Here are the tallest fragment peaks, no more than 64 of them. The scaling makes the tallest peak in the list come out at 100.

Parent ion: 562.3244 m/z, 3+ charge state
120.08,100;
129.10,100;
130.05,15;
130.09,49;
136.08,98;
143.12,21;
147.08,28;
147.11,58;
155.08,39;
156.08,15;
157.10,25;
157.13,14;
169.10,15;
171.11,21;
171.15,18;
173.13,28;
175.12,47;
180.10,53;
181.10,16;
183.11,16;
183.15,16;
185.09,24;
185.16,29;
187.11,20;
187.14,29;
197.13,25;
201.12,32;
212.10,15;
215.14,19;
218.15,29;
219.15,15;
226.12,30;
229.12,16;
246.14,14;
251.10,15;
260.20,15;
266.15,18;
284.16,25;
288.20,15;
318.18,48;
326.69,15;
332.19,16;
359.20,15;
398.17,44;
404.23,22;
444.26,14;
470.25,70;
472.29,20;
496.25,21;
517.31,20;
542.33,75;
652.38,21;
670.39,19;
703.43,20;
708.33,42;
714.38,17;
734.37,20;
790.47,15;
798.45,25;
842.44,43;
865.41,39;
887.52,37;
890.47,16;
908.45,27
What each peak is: y1 +K (147.11); y3^2 +VV (173.13); y7 (703.43); y8 +S (790.47); y9 +P (887.52); y9^2 (444.26); b3 +TTR (359.20); b4 +L (472.29); b6 +PT (670.39); b7 +Q (798.45); y1-H2O (129.10); y1-NH3 (130.09); y4-NH3^2 (215.14); b2-H2O (185.09); b6-H2O (652.38); b6-H2O^2 (326.69)
Peptide: TTRLPTQPSGISTVVK
Match confidence: 0.99
Mods: none; Monoisotopic mass: 1683.9519 Da; Error: -0.3 ppm; Intensity explained: 25%; Backbone bonds with an ion: 8 of 15; Source protein: Low-density lipoprotein receptor-related protein 2 (Lrp2, A2ARV4); Location: 2631-2646; Order not shown by the fragments: T1-R3, P5-T6, G10-T13

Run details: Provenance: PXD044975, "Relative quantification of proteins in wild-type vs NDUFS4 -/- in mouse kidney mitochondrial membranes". This sample is of Mus musculus origin. The sample: material: kidney mitochondrial membranes; genotype: Ndufs4 knockout (-/-); health: Leigh syndrome model; time: age 4-5 weeks. Proteins were cut into peptides with trypsin. Data were collected with HCD fragmentation on Q Exactive HF.